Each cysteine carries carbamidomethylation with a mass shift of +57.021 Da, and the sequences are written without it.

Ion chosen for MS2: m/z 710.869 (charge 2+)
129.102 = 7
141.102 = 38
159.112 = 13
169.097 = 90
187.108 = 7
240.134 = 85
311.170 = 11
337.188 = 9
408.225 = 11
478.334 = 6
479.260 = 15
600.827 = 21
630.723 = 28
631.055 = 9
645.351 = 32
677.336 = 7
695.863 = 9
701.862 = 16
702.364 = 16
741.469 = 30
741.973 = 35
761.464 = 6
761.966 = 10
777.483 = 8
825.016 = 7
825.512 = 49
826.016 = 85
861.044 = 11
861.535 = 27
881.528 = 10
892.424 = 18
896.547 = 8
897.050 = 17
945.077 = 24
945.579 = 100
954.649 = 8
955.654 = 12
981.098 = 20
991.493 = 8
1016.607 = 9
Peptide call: SVSRVGSAAQTRAM
Estimated confidence: 0.99
Lower-ranked matches: none
Modified residues: none
Bond coverage: 7 of 13
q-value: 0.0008
Protein: ATP synthase F(1) complex subunit alpha, mitochondrial (ATP5F1A, P25705)
Protein positions: 413-426
Organism: Homo sapiens
Observed mass: 1419.723 Da
Termini: one end was not made by the enzyme
Order not shown by the fragments: S1-V2, S3-R4, G6-S7, Q10-R12, A13-M14
Ions assigned:
129.102 = 7 [unknown]
141.102 = 38 [unknown]
159.112 = 13 [a(2)]
169.097 = 90 [b(2)-H2O]
187.108 = 7 [b(2)]
240.134 = 85 [unknown]
311.170 = 11 [unknown]
337.188 = 9 [b(7)++]
408.225 = 11 [b(9)++]
478.334 = 6 [unknown]
479.260 = 15 [unknown]
600.827 = 21 [b(12)++]
630.723 = 28 [unknown]
631.055 = 9 [unknown]
645.351 = 32 [unknown]
677.336 = 7 [y(6)]
695.863 = 9 [unknown]
701.862 = 16 [parent-H2O++]
702.364 = 16 [parent-NH3++]
741.469 = 30 [unknown]
741.973 = 35 [unknown]
761.464 = 6 [unknown]
761.966 = 10 [unknown]
777.483 = 8 [unknown]
825.016 = 7 [unknown]
825.512 = 49 [unknown]
826.016 = 85 [unknown]
861.044 = 11 [unknown]
861.535 = 27 [unknown]
881.528 = 10 [unknown]
892.424 = 18 [y(9)]
896.547 = 8 [unknown]
897.050 = 17 [unknown]
945.077 = 24 [unknown]
945.579 = 100 [unknown]
954.649 = 8 [unknown]
955.654 = 12 [unknown]
981.098 = 20 [unknown]
991.493 = 8 [y(10)]
1016.607 = 9 [unknown]

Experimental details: Sample source (organism): Homo sapiens. Conditions of this sample: material: prefrontal cortex, sarkosyl-insoluble filament extract; clinical group: FTLD-TDP type C; extract: sarkosyl-insoluble, chymotrypsin digest; fraction: 4. The protein sample was treated with chymotrypsin for digestion. How were the spectra acquired? On Q Exactive Plus, using HCD.